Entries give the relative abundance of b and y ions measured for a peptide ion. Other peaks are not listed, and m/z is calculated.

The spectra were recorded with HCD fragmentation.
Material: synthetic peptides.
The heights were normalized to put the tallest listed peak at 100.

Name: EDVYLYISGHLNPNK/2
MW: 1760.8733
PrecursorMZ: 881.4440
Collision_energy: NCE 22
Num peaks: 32
147.113 3 y1
245.077 15 b2
261.156 5 y2
344.145 38 b3
358.208 76 y3
472.251 36 y4
507.209 33 b4
571.801 6 y10++
585.336 13 y5
620.293 45 b5
628.343 15 y11++
702.843 1 b12++
709.875 50 y12++
722.394 12 y6
759.409 38 y13++
779.416 44 y7
783.356 39 b6
808.391 1 b14++
816.923 6 y14++
866.448 98 y8
896.440 20 b7
979.532 66 y9
983.472 9 b8
1040.494 1 b9
1142.595 100 y10
1177.552 9 b10
1255.679 37 y11
1290.636 23 b11
1404.679 53 b12
1418.743 15 y12
1501.732 1 b13
1615.775 4 b14

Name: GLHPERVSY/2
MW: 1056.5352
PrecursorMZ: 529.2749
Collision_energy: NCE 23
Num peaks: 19
171.113 1 b2
182.081 2 y1
269.113 1 y2
308.172 58 b3
345.688 1 b6++
375.693 1 y6++
395.222 3 b7++
405.224 1 b4
438.738 8 b8++
444.222 65 y7++
500.764 1 y8++
524.283 2 y4
534.267 1 b5
653.325 1 y5
690.368 1 b6
750.378 100 y6
789.437 1 b7
876.469 1 b8
887.437 3 y7

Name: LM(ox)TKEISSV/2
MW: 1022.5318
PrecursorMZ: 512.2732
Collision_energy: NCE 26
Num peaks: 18
118.086 31 y1
205.118 88 y2
261.127 36 b2
292.150 22 y3
362.174 10 b3
366.702 3 b6++
405.234 2 y4
410.218 9 b7++
453.734 14 b8++
455.731 9 y8++
490.269 3 b4
619.312 16 b5
662.372 13 y6
732.396 39 b6
763.420 100 y7
819.428 52 b7
906.460 26 b8
910.455 32 y8

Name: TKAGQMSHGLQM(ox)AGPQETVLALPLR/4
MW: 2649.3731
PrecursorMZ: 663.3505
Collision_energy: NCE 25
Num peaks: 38
175.119 3 y1
193.132 2 y3++
230.150 3 b2
249.674 1 y4++
341.734 9 y6++
385.256 36 y3
391.268 2 y7++
429.538 1 b12+++
453.217 1 b13+++
472.224 4 b14+++
498.340 39 y4
504.575 1 b15+++
506.256 1 b10++
547.261 9 b16+++
569.377 69 y5
570.285 4 b11++
590.275 22 b17+++
617.308 2 b6
618.869 1 y11++
623.958 21 b18+++
643.803 4 b12++
656.980 3 b19+++
679.321 10 b13++
682.461 100 y6
694.675 3 b20+++
707.832 29 b14++
718.354 3 b21+++
756.358 3 b15++
781.529 13 y7
788.400 1 b23+++
820.388 19 b16++
882.577 6 y8
884.909 13 b17++
935.433 16 b18++
984.967 17 b19++
1011.620 2 y9
1041.509 2 b20++
1077.028 3 b21++

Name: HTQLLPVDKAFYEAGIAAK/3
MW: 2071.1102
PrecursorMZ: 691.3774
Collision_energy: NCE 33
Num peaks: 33
147.113 23 y1
218.150 22 y2
239.114 41 b2
289.187 29 y3
297.174 5 b5++
345.700 4 b6++
367.172 14 b3
402.271 5 y4
459.293 15 y5
480.257 49 b4
530.330 30 y6
552.314 9 b10++
584.822 7 y11++
593.341 100 b5
625.848 2 b11++
642.335 5 y12++
659.372 27 y7
690.393 2 b6
691.869 6 y13++
740.396 23 y14++
789.462 19 b7
796.938 7 y15++
822.436 48 y8
835.930 5 b15++
904.489 21 b8
917.509 5 y17++
968.033 5 y18++
969.504 54 y9
1040.541 44 y10
1168.636 7 y11
1283.663 11 y12
1382.731 2 y13
1479.784 12 y14

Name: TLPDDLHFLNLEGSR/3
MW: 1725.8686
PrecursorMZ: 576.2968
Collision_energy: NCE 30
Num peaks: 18
175.119 2 y1
215.139 19 b2
262.151 1 y2
319.172 11 y3
448.215 11 y4
536.780 12 y9++
561.299 7 y5
593.322 6 y10++
650.836 8 y11++
675.342 18 y6
708.349 13 y12++
756.876 100 y13++
788.426 21 y7
935.495 26 y8
1072.553 14 y9
1185.637 2 y10
1300.664 1 y11
1415.691 1 y12

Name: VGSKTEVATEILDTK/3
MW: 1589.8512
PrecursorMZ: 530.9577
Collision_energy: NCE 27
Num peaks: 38
147.113 8 y1
157.097 12 b2
238.639 1 y4++
244.129 1 b3
248.160 94 y2
295.181 6 y5++
301.661 5 b6++
351.195 16 b7++
359.703 1 y6++
363.187 35 y3
372.224 2 b4
386.714 15 b8++
410.227 27 y7++
437.237 21 b9++
445.745 3 y8++
473.272 4 b5
476.271 71 y4
495.279 1 y9++
501.759 10 b10++
558.301 3 b11++
589.356 100 y5
602.314 54 b6
614.843 1 b12++
672.356 1 b13++
674.372 10 y12++
701.383 81 b7
717.888 13 y13++
718.398 86 y6
746.399 53 y14++
772.420 59 b8
819.446 88 y7
873.468 15 b9
890.483 29 y8
989.551 3 y9
1002.510 22 b10
1115.594 3 b11
1118.594 2 y10
1219.642 3 y11

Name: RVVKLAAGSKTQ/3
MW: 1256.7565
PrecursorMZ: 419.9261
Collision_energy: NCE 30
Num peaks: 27
147.076 14 y1
242.174 3 b4++
248.124 5 y2
256.177 5 b2
296.158 3 y6++
298.716 57 b5++
331.677 1 y7++
334.234 36 b6++
355.245 39 b3
369.753 5 b7++
376.219 7 y3
388.219 3 y8++
441.780 8 b9++
452.267 1 y9++
463.251 6 y4
483.340 100 b4
505.827 26 b10++
520.273 40 y5
556.351 12 b11++
591.310 45 y6
596.424 18 b5
662.347 36 y7
667.461 5 b6
738.498 2 b7
775.431 3 y8
795.520 3 b8
882.552 4 b9

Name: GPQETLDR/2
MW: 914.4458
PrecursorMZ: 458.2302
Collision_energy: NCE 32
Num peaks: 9
155.081 60 b2
175.119 59 y1
283.140 11 b3
290.146 9 y2
403.230 13 y3
429.719 38 y7++
504.278 57 y4
633.320 100 y5
761.379 80 y6

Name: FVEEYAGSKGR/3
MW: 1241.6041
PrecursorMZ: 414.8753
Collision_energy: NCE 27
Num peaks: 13
175.119 21 y1
232.140 6 y2
247.144 18 b2
288.167 12 y6++
369.698 33 y7++
434.220 28 y8++
447.267 9 y4
498.741 100 y9++
504.289 48 y5
548.275 43 y10++
575.326 38 y6
738.389 33 y7
867.432 11 y8

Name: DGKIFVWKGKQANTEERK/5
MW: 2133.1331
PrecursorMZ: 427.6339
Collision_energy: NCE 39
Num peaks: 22
147.113 100 y1
152.111 4 y2++
173.056 4 b2
301.151 19 b3
303.214 15 y2
331.677 6 y5++
388.698 4 y6++
414.235 33 b4
432.257 33 y3
488.246 4 y8++
552.294 4 y9++
561.299 39 y4
561.303 39 b5
580.805 16 y10++
644.852 16 y11++
660.372 3 b6
662.347 21 y5
663.350 8 b17+++
776.390 14 y6
847.427 19 y7
975.485 9 y8
1160.602 7 y10

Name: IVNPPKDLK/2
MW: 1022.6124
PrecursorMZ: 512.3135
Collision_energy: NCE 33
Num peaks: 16
147.113 15 y1
213.160 38 b2
260.197 36 y2
300.689 1 y5++
327.203 11 b3
349.216 14 y6++
375.224 5 y3
406.237 12 y7++
455.771 5 y8++
503.319 2 y4
600.372 24 y5
697.424 100 y6
764.430 12 b7
811.467 54 y7
877.514 2 b8
910.536 8 y8